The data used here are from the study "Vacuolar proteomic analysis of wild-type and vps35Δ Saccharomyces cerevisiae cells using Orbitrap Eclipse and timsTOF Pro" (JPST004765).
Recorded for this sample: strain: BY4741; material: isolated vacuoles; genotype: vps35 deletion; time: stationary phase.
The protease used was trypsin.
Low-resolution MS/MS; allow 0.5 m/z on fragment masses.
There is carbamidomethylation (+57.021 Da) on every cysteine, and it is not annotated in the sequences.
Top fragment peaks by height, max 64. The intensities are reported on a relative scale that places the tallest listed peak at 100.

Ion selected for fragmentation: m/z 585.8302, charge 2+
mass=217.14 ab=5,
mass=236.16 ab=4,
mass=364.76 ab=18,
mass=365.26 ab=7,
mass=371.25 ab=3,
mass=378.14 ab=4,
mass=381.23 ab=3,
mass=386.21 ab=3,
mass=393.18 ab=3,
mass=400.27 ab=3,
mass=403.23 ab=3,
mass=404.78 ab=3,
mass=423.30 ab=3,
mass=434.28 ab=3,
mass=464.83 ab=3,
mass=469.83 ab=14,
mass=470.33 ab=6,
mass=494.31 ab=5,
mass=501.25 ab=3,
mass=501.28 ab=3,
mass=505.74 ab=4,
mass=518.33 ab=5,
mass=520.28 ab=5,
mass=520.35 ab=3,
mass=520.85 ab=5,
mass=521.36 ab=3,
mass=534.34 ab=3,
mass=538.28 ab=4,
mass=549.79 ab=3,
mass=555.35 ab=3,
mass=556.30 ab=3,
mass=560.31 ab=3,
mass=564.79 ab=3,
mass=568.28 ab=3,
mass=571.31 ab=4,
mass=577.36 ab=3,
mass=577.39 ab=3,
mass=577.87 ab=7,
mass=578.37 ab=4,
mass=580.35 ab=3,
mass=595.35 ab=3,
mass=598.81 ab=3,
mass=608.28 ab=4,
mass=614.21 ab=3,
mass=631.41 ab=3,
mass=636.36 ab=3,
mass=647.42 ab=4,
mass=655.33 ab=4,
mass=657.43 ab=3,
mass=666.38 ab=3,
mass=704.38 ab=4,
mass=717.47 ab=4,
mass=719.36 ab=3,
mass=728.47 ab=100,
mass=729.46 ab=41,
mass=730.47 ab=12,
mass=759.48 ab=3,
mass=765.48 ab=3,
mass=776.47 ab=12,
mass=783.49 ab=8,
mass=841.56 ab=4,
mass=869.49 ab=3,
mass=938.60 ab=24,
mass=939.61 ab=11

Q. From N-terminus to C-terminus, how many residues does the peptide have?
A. Residues: 10.

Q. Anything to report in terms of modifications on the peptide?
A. None.

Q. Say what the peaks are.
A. 518.33 (y4), 631.41 (y5 +L), 728.47 (y6 +P), 364.76 (y6^2), 841.56 (y7 +I), 938.60 (y8 +P), 469.83 (y8^2), 371.25 (y3-18), 501.28 (y4-17), 729.46 (y6 isotope), 939.61 (y8 isotope)

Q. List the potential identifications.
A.
* MTPIPLETIR (99%)

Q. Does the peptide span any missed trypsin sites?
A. No.

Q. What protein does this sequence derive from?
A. Double-strand break repair protein MRE11 (MRE11, P32829), residues 293 to 302.